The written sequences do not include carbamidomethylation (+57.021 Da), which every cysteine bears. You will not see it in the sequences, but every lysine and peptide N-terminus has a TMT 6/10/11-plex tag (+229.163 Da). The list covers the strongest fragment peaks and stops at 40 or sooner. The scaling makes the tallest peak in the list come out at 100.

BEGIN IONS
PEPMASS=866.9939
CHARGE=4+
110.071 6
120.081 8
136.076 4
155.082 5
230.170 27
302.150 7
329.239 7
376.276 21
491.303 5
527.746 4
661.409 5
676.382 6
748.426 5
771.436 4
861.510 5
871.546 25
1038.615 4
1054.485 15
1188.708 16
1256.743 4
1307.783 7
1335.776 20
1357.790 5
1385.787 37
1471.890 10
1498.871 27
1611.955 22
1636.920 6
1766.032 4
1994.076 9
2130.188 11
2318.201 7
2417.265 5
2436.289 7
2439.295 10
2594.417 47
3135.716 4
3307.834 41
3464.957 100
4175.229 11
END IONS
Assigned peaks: y1 +K at 376.276, y2 +D at 491.303, y4 +AV at 661.409, y6 +PL at 871.546, y9 +QKD at 1471.890, y15 at 2130.188, b1 +V at 329.239, b6 at 1188.708, b7 +F at 1335.776, b10 +PGF at 1636.920, b13 +LEN(+0.98) at 1994.076, b16 +QKD at 2594.417, a7 at 1307.783, p at 3464.957, internal FPG at 302.150, imm(F) at 120.081, whole tag at 230.170
Putative peptide: VLMEKEFPGFLEN(+0.98)QKDPLAVDK
Assignment confidence: probable, 85%
Alternative assignments: none found
Modified residues: deamidation on N13; Formula: C148[13C]16H262N30[15N]4O44S; Cleavages seen: 9 of 21; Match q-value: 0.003; Source protein: Protein S100-A10 (S100A10, P60903); Location: 33-54; Protein's organism: Homo sapiens; Observed mass: 3463.946 Da; Residues the ladder does not order: L2-E6, P8-F10, L11-N13, Q14-D16, P17-L18, A19-V20

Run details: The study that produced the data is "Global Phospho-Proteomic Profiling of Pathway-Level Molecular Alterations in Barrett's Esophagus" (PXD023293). The sample analysed here came from Homo sapiens. Sample conditions: material: esophageal biopsy; multiplexed: Barrett's esophagus, paired adjacent normal and non-Barrett's control biopsies. Enzymatic digestion was performed using trypsin. Instrument | Q Exactive HF-X. Fragments with a clear isotope pattern were recalculated as singly charged ions.